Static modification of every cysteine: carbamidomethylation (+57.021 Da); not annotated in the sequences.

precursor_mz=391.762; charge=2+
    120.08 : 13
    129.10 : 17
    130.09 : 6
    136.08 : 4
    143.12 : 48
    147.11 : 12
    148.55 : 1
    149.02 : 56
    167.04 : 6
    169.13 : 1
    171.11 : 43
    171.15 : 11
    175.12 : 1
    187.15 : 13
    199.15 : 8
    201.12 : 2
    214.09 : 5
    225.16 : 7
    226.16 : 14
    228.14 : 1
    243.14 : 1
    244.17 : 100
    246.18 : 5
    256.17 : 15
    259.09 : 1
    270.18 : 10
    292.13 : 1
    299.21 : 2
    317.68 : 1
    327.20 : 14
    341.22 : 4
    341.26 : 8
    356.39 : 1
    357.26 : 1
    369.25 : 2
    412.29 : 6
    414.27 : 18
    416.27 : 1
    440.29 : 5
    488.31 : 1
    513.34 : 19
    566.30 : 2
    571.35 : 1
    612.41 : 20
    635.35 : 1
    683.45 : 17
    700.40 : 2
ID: VAVVGIPK
Est. probability: 0.99
Modifications: none; Molecular formula: C37H67N9O9; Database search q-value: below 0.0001; From protein: ATP-dependent 6-phosphofructokinase 7 (PFK7, Q9C5J7); Position in protein: 210-217; Precursor neutral mass: 781.509 Da
Peak labels:
  244.17 y2
  143.12 a2
  171.11 b2
  612.41 y6
  513.34 y5
  414.27 y4
  683.45 y7
  129.10 y1-H2O
  256.17 VVG internal
  226.16 y2-H2O
  327.20 AVVG internal
  147.11 y1
  171.15 VV-CO internal
  270.18 b3
  341.26 a4
  199.15 VV internal
  130.09 y1-NH3
  369.25 b4
  357.26 y3

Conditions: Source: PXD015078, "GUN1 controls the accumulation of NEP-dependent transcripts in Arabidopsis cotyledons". Sample species: Arabidopsis thaliana. Digestion was done with trypsin. The measurements were made on Q Exactive.